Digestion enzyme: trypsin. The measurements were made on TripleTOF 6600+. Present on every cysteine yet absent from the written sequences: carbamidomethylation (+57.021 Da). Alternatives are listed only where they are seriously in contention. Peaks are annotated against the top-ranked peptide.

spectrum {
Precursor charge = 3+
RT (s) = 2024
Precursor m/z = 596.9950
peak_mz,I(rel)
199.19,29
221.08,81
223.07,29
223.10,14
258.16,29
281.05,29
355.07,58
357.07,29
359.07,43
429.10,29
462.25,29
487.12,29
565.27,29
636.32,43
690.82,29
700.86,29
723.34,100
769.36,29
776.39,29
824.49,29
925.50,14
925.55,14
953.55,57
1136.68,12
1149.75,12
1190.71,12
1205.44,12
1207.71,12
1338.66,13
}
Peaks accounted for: 565.27 y4+ | 636.32 y5+ | 723.34 y6+ | 824.49 b7+ | 925.55 a8+ | 953.55 b8+
Sequence: ILSHLIFELSAFDQR (very likely)
PTMs: none
Chemical formula: C83H129N21O23
Calculated monoisotopic mass: 1787.9570 Da
Cleavages seen: 5 of 14
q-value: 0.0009
Observed mass: 1787.963 Da
Order not fixed by the main ion series: I1-F7, F12-R15